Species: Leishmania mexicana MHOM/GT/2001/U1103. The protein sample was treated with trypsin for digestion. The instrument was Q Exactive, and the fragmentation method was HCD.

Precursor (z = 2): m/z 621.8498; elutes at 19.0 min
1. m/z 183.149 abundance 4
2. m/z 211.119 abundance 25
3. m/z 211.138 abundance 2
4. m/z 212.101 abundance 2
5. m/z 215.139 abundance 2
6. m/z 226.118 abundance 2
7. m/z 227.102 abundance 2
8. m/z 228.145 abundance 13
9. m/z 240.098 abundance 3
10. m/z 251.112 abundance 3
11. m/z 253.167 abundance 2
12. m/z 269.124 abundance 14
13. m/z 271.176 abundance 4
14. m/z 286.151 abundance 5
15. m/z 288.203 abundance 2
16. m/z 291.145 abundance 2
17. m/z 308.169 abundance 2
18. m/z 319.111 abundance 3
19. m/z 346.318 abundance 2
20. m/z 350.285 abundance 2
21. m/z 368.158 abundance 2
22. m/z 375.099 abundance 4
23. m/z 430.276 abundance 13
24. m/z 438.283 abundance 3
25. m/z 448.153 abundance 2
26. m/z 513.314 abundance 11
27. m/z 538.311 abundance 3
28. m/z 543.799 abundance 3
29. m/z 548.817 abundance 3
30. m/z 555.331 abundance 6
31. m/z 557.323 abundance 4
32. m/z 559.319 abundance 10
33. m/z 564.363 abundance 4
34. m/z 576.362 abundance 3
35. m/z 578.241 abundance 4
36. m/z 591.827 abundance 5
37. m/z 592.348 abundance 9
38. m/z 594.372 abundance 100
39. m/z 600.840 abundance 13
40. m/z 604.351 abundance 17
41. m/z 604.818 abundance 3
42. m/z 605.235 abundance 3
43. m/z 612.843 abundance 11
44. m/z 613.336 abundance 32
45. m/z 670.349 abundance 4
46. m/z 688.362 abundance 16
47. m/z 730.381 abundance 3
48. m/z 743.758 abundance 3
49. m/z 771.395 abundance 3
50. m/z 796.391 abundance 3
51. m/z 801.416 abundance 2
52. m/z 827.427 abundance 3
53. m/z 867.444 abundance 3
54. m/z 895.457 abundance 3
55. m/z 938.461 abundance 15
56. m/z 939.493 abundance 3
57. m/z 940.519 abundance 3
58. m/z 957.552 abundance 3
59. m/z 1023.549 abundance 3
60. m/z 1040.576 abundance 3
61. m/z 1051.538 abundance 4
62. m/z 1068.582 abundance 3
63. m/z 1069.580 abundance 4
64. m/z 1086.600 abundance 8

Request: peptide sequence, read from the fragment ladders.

The 2+ precursor at m/z 621.8498 corresponds to a neutral mass of 1241.685 Da.

y-ion series, C-terminus onward, starting at 19.018 (water plus a proton):
y2 288.203: +269.185 = a mass that would fit L/I + R
y4 430.276: +142.073 = a mass that would fit A + A
y5 559.319: +129.043 = E
y6 688.362: +129.043 = E
y8 957.552: +269.190 = a mass that would fit L/I + R
Step from the last y ion to MH+: 285.14 = a mass that would fit E + R, or V + W

Reading the b ions from the N-terminus, with a proton (1.007) as the start:
b2 286.151: +285.144 = a mass that would fit E + R, or V + W
b4 555.331: +269.180 = a mass that would fit L/I + R
b? 1068.582: +513.251 = residues left unassigned
Interval from the last b ion to the full peptide (MH+ less H2O): 156.10 = R

The complement of y 288.203 lies 113.09 from b 1068.582: L/I

So far the sequence reads {285.144}{269.180}EE{142.073}LR, with masses in place of the unread parts. Mass does not tell L from I, so L stands for either.

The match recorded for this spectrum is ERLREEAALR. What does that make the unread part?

285.144 = ER (calculated 285.144)
269.180 = LR (calculated 269.185)
142.073 = AA (calculated 142.074)
Peptide mass: 1241.684 Da (calculated).

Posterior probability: 99%
Peak labels:
* 269.124 = b2-17
* 271.176 = y2-17
* 286.151 = b2
* 288.203 = y2
* 430.276 = y4
* 538.311 = b4-17
* 548.817 = y9-17^2
* 555.331 = b4
* 557.323 = y9^2
* 559.319 = y5
* 612.843 = prec-18^2
* 613.336 = prec-17^2
* 670.349 = y6-18
* 688.362 = y6
* 796.391 = b6-17
* 827.427 = y7-17
* 867.444 = b7-17
* 938.461 = b8-17
* 940.519 = y8-17
* 957.552 = y8
* 1051.538 = b9-17
* 1068.582 = b9
* 1069.580 = b9 iso1